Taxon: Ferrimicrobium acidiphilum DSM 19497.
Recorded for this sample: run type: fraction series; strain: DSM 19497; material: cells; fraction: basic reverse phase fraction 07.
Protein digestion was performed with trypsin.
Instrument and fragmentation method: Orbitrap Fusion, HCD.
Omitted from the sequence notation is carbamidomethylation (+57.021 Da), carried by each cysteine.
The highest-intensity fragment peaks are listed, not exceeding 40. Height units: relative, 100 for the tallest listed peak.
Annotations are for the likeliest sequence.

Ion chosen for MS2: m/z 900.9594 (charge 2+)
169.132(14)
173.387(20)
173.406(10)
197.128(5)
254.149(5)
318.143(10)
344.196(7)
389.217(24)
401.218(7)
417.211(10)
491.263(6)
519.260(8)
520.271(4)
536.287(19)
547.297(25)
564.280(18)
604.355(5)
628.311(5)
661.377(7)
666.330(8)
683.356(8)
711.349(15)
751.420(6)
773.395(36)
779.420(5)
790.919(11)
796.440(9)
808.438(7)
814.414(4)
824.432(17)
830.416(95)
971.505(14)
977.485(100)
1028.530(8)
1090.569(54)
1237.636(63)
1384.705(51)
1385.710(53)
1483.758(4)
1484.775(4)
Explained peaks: 169.132 (int(PV-28)), 197.128 (int(PV)), 254.149 (int(GPV)), 318.143 (b3), 344.196 (int(PVF)), 389.217 (a4), 401.218 (int(GPVF)), 417.211 (b4), 491.263 (int(PVFF)), 536.287 (a5), 547.297 (y4), 564.280 (b5), 683.356 (a6), 711.349 (b6), 751.420 (int(PVFFLF)), 773.395 (y6), 790.919 (y13^2), 796.440 (a7), 824.432 (b7), 830.416 (y7), 971.505 (b8), 977.485 (y8), 1028.530 (b9), 1090.569 (y9), 1237.636 (y10), 1384.705 (y11), 1385.710 (y11 iso1), 1483.758 (y12)
Rank 1: YGPVFFLFGPEPQFR - 0.99
Mods: none
Precursor mass error: +0.4 ppm
Intensity explained: 89%
Bonds covered: 9 of 14
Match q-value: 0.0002
Neutral mass: 1799.904 Da